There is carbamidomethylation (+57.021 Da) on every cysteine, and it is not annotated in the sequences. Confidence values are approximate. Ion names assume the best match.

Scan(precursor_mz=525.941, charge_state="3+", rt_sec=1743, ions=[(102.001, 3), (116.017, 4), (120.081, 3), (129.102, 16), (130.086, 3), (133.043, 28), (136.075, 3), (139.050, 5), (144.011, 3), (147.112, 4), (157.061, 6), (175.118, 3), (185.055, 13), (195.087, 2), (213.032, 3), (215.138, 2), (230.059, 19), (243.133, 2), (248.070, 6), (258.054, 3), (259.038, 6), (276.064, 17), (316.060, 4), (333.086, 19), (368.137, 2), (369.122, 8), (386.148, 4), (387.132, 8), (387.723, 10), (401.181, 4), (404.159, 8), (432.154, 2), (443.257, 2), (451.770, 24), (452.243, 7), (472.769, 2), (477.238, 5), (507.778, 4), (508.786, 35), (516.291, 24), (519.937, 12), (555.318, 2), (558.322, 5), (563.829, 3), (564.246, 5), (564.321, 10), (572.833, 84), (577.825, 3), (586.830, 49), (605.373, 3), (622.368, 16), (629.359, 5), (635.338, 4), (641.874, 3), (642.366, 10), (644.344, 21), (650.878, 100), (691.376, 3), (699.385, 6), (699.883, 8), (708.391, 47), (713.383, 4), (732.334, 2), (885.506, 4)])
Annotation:
m/z 650.878: y11(2+)
m/z 572.833: y9(2+)
m/z 708.391: y12(2+)
m/z 133.043: a1
m/z 516.291: y8(2+)
m/z 451.770: y7(2+)
m/z 333.086: b3
m/z 276.064: b2
m/z 129.102: y1-H2O
m/z 622.368: y10(2+)
m/z 519.937: precursor-H2O(3+)
m/z 564.321: y9-NH3(2+)
m/z 642.366: y11-NH3(2+)
m/z 404.159: a4
m/z 699.883: y12-NH3(2+)
m/z 259.038: b2-NH3
m/z 699.385: y12-H2O(2+)
m/z 248.070: a2
m/z 147.112: y1
m/z 316.060: b3-NH3
m/z 507.778: y8-NH3(2+)
m/z 885.506: y7-NH3
m/z 641.874: y11-H2O(2+)
m/z 130.086: y1-NH3
m/z 563.829: y9-H2O(2+)
m/z 258.054: b2-H2O
m/z 432.154: b4
m/z 243.133: internal LE
m/z 443.257: y7-NH3(2+)
m/z 215.138: internal LE-CO
Peptide candidates:
  CN[Deamidated]GVLEGIRICRK, probability 99%
Mods: deamidation on N2 | Share of listed intensity explained: 65% | Cleavages seen: 7 of 12

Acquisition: Source organism: Homo sapiens. The sample: material: right atrium biopsy; clinical group: mitral valve regurgitation; fraction: 9. Digested with trypsin. The spectra come from Q Exactive, and fragmentation was by HCD.